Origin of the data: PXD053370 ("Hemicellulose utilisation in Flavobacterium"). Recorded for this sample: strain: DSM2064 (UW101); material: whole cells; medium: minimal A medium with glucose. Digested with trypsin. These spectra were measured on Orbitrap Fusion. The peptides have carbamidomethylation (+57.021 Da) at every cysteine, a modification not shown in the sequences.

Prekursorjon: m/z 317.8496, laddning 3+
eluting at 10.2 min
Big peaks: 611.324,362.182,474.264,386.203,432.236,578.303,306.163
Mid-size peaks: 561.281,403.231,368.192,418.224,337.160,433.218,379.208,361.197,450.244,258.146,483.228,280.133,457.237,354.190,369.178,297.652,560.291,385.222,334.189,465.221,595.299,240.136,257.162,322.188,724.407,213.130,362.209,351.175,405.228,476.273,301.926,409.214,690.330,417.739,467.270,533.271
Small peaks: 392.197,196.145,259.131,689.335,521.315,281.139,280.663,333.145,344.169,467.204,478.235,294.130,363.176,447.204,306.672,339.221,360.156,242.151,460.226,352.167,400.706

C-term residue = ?
Lysine (K).

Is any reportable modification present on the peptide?
None to report.

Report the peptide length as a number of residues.
Residues: 8.

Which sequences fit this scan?
1. VQIHAQQK	0.95

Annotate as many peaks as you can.
ion	m/z
y_5	611.324
y_4	474.264
y_3-17	386.203
y_5^2	306.163
y_3	403.231
y_7-17^2	418.224
HAQ internal	337.160
QIH internal	379.208
QIHA internal	450.244
y_2-17	258.146
y_4-17	457.237
y_6-17^2	354.190
y_5-17^2	297.652
HAQQ internal	465.221
IHA internal	322.188
y_6	724.407
prec^2	476.273

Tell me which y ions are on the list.
y3, y4, y5 and y6.

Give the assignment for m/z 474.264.
The peak at m/z 474.264 comes from y_4, that is, the last 4 residues (AQQK), charge 1+.

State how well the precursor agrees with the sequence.
theoretical_mz=317.8505; error=-2.9 ppm.